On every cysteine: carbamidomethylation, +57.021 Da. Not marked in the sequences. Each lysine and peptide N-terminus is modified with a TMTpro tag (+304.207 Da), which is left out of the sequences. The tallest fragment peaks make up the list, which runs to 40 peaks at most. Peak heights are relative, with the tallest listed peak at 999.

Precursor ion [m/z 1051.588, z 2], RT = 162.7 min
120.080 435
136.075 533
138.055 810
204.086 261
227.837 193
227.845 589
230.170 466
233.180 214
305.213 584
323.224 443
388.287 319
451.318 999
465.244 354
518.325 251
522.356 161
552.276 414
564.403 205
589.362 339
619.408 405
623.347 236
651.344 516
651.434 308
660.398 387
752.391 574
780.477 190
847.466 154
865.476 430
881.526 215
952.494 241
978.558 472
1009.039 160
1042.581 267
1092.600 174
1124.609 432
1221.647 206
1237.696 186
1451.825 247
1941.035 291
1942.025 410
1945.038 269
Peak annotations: 305.213 tag ion | 451.318 y1 | 465.244 b1 | 552.276 b2 | 564.403 y2 | 623.347 a3 | 651.344 b3 | 651.434 y3 | 752.391 b4 | 780.477 y4 | 847.466 b5-H2O | 865.476 b5 | 881.526 y5 | 978.558 b6 | 1042.581 precursor-H2O++ | 1092.600 b7 | 1124.609 y7 | 1221.647 b8 | 1237.696 y8 | 1451.825 y10
Top hit: CSVTLLNETESLK (confidence 99%)
Chemical formula: C78[13C]14H158N18[15N]4O30S
Intensity explained: 50%
Cleavages seen: 12 of 12
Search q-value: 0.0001
Protein: Metastasis-associated protein MTA1 (MTA1, Q13330)
Location: 126-138
Protein's organism: Homo sapiens
Observed mass: 2101.161 Da
Order not fixed by the main ion series: none

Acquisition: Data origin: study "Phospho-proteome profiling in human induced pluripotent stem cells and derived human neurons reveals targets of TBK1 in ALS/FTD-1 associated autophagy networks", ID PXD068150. The specimen is from Homo sapiens. Experimental condition: method: TMTpro 18-plex, Orbitrap HCD MS2. Protein digestion was performed with trypsin. Fragmentation used: HCD.